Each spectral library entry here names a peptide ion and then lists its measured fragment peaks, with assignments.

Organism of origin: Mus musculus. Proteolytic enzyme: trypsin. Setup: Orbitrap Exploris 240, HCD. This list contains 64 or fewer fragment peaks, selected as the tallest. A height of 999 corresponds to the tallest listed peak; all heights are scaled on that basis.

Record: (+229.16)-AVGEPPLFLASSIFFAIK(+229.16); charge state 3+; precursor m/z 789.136
#1 120.080 | 999 imm(F)
#2 893.528 | 655 b7
#3 586.339 | 607 b4
#4 376.275 | 391 y1
#5 520.801 | 332
#6 489.358 | 331 y2
#7 230.169 | 321 whole tag
#8 707.462 | 287 y4
#9 854.531 | 278 y5
#10 390.725 | 256
#11 560.395 | 250 y3
#12 110.071 | 247
#13 1040.593 | 244 b8
#14 342.199 | 223
#15 136.075 | 189
#16 447.267 | 185
#17 577.343 | 153
#18 683.388 | 125 b5
#19 227.597 | 93
#20 261.159 | 85 internal LF
#21 133.065 | 83
#22 159.091 | 80
#23 175.119 | 75
#24 562.304 | 74
#25 455.264 | 74 internal PPLF
#26 358.213 | 70 internal PLF
#27 1197.676 | 66
#28 889.944 | 65
#29 149.096 | 63
#30 400.275 | 62 b2
#31 1108.686 | 62
#32 621.176 | 60
#33 954.562 | 58
#34 834.068 | 58
#35 2100.413 | 57
#36 896.070 | 56
#37 1579.883 | 56
#38 829.030 | 56
#39 884.708 | 55
#40 2042.508 | 55
#41 1912.578 | 54
#42 1177.477 | 54
#43 248.180 | 52
#44 934.063 | 52
#45 170.983 | 52
#46 967.618 | 52 y6
#47 2133.825 | 52
#48 649.369 | 51
#49 1647.994 | 51
#50 781.426 | 51
#51 175.112 | 50
#52 177.091 | 49
#53 755.012 | 49
#54 325.090 | 48
#55 1297.779 | 47
#56 213.885 | 46
#57 478.953 | 46
#58 847.360 | 46
#59 173.859 | 44
#60 113.877 | 43
#61 114.889 | 43
#62 199.643 | 41
#63 204.685 | 40
How sure: 0.99